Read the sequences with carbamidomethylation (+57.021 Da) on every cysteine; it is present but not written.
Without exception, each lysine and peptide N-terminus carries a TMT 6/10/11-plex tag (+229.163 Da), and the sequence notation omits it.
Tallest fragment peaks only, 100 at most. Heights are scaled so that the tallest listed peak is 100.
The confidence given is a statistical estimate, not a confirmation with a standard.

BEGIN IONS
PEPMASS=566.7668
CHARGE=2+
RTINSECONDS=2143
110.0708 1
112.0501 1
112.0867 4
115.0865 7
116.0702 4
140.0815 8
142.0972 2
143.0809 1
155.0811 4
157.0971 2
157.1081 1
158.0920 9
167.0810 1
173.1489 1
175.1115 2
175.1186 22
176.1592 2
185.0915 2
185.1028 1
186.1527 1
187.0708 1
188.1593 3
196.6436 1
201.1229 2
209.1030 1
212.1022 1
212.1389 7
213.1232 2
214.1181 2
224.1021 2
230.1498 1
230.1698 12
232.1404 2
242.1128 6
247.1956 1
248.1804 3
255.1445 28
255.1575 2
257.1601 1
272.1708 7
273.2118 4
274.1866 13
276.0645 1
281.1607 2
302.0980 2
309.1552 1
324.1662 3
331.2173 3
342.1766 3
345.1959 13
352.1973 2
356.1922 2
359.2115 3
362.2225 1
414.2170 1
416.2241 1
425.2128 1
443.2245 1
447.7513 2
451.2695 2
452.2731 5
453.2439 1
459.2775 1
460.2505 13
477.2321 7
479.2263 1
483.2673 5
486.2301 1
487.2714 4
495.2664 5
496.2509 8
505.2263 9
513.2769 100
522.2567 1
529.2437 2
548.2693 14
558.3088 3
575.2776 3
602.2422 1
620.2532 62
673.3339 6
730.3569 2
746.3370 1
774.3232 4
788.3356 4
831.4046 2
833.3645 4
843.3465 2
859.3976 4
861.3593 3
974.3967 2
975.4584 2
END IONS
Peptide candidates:
1. DCDPGSPR - firm
Share of listed intensity explained: 65%
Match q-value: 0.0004
From protein: Vigilin (HDLBP, Q00341)
Organism: Homo sapiens
Observed mass: 1131.519 Da
Order not fixed by the main ion series: none
Peak assignments: 112.0867 = immonium R-NH3, 155.0811 = PG internal, 157.0971 = SP-CO internal, 157.1081 = y1-H2O, 158.0920 = y1-NH3, 167.0810 = SP-H2O internal, 175.1186 = y1, 185.0915 = SP internal, 224.1021 = PGS-H2O internal, 230.1698 = cleaved tag, 242.1128 = PGS internal, 255.1445 = y2-NH3, 272.1708 = y2, 276.0645 = CD internal, 342.1766 = y3-NH3, 345.1959 = b1, 416.2241 = y4, 477.2321 = a2, 495.2664 = y5-H2O, 496.2509 = y5-NH3, 505.2263 = b2, 513.2769 = y5, 602.2422 = b3-H2O, 620.2532 = b3, 746.3370 = a5, 774.3232 = b5, 788.3356 = y7, 833.3645 = a6, 843.3465 = b6-H2O, 861.3593 = b6

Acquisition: Sample origin: Homo sapiens. Conditions of this sample: strain: MIA PaCa-2; material: cells. Proteins were proteolysed with trypsin. MS instrument: Q Exactive.